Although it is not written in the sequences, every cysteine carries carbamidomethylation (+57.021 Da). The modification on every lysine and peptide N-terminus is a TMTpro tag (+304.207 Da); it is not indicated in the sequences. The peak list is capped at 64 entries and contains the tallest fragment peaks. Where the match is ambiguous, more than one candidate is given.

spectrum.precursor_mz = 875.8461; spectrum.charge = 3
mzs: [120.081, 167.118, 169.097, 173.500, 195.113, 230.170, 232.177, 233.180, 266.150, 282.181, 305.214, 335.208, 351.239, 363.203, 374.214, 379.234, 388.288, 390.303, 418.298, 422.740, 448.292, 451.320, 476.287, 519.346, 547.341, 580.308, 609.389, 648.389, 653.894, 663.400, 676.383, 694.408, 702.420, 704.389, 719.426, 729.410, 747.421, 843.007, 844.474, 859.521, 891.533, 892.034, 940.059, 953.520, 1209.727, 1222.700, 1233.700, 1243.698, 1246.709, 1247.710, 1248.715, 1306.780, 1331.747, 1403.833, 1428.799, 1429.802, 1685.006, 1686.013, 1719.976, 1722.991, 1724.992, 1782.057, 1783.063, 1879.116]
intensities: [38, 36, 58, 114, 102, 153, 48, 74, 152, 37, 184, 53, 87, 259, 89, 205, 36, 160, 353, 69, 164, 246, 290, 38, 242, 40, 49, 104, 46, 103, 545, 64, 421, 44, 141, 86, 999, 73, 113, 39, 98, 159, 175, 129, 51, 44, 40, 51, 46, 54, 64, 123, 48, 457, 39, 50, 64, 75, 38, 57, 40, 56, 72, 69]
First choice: LEEAPPPALPPPPRPVPDK (99%)
Precursor mass error: -0.8 ppm
Bonds covered: 12 of 18
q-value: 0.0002
Observed mass: 2624.516 Da
Residues whose order the peaks leave open: P7-L9, P12-R14, P15-V16, P17-D18
Annotation: b4+ 747.421 | b3+ 676.383 | y10+ 1403.833 | y10++ 702.420 | b1+ 418.298 | int(PPPAL) 476.287 | int(APPP) 363.203 | y1+ 451.320 | b2+ 547.341 | int(PPAL) 379.234 | intact tag 305.214 | y15++ 940.059 | a1+ 390.303 | y14++ iso1 892.034 | int(APP) 266.150 | a4+ 719.426 | y9+ 1306.780 | b5+ 844.474 | a3+ 648.389 | y3+ 663.400 | int(PP) 195.113 | y14++ 891.533 | b4-H2O+ 729.410 | y13+ iso1 1686.013 | y13++ 843.007 | y14+ iso1 1783.063 | y15+ 1879.116 | y13+ 1685.006 | int(AP) 169.097 | y14+ 1782.057 | y8+ 1209.727 | y9++ 653.894 | b9+ 1222.700 | y5+ 859.521 | a2+ 519.346 | int(PAL) 282.181 | int(PP-CO) 167.118

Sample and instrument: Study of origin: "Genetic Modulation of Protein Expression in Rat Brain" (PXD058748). This sample is of Rattus norvegicus origin. Brain proteomes of two parental rat strains and 29 HXB/BXH recombinant inbred strains were profiled by TMT-based proteomics to map genetic regulation of protein expression. Runs are fractions of pooled TMT-labelled samples, so individual strains are mixed within each run. Recorded for this sample: material: whole brain. Digestion protease: trypsin. The fragmentation method was HCD, and the measurements were made on Orbitrap Fusion.